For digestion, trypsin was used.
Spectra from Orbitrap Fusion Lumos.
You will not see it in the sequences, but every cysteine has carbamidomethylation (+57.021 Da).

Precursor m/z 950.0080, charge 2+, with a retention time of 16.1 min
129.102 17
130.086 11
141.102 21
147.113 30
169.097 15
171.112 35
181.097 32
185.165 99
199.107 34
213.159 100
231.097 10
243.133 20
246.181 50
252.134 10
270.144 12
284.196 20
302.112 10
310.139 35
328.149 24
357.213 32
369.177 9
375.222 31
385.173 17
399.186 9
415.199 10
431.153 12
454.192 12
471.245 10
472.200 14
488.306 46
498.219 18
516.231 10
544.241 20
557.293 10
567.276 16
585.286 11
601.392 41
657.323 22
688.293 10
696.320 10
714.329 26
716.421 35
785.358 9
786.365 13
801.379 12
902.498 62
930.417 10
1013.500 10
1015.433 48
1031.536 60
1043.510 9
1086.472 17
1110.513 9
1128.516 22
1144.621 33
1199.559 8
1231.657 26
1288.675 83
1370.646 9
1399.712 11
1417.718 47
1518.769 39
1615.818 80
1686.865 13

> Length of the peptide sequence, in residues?
Residue count: 17.

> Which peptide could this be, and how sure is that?
LVAPTEGSLEWDILEVK, 0.99

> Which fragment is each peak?
147.11: y1+, 246.18: y2+, 375.22: y3+, 488.31: y4+, 601.39: y5+, 716.42: y6+, 902.50: y7+, 1031.54: y8+, 1144.62: y9+, 1231.66: y10+, 1288.68: y11+, 1417.72: y12+, 1518.77: y13+, 1615.82: y14+, 1686.87: y15+, 213.16: b2+, 284.20: b3+, 129.10: y1-H2O+, 130.09: y1-NH3+, 357.21: y3-H2O+, 1399.71: y12-H2O+, 185.17: a2+, 141.10: int AP-CO, 169.10: int AP, 171.11: int VA, 181.10: int PT-H2O, 199.11: int PT, 231.10: int TE, 243.13: int LE, 252.13: int APT-H2O, 270.14: int APT, 302.11: int WD, 310.14: int PTE-H2O, 328.15: int PTE, 385.17: int PTEG, 399.19: int APTE, 415.20: int WDI, 431.15: int EWD, 471.25: int DILE, 472.20: int PTEGS, 544.24: int LEWD, 585.29: int PTEGSL

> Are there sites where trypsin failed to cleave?
There are none.